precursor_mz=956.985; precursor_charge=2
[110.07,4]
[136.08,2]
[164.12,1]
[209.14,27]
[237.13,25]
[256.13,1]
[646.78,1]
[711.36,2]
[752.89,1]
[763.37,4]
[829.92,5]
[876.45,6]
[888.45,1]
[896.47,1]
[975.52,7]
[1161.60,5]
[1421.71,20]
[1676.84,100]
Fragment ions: 763.37 y7 | 876.45 y8 +I | 975.52 y9 +V | 1161.60 y10 +W | 1421.71 y12 +PY | 711.36 y12²⁺ | 1676.84 y15 +PGT | 888.45 y16²⁺ +V | 237.13 b2 +HV | 752.89 y13-H2O²⁺ | 829.92 y15-H2O²⁺ | 209.14 a2 | 256.13 internal PGT | 110.07 Imm-H | 136.08 Imm-Y
Peptide: HVPGTPYWVITNTNTGR [0.90]
PTMs: none | Elemental formula: C86H129N25O25 | Monoisotopic mass: 1911.9591 Da | Share of listed intensity explained: 98% | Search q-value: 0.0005 | Precursor neutral mass: 1911.955 Da | Order not shown by the fragments: P3-T5, P6-Y7, T11-R17

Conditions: Protease used: trypsin. MS/MS acquired on Orbitrap Fusion Lumos. Fragment m/z values are singly charged equivalents where a charge could be assigned, and as recorded otherwise.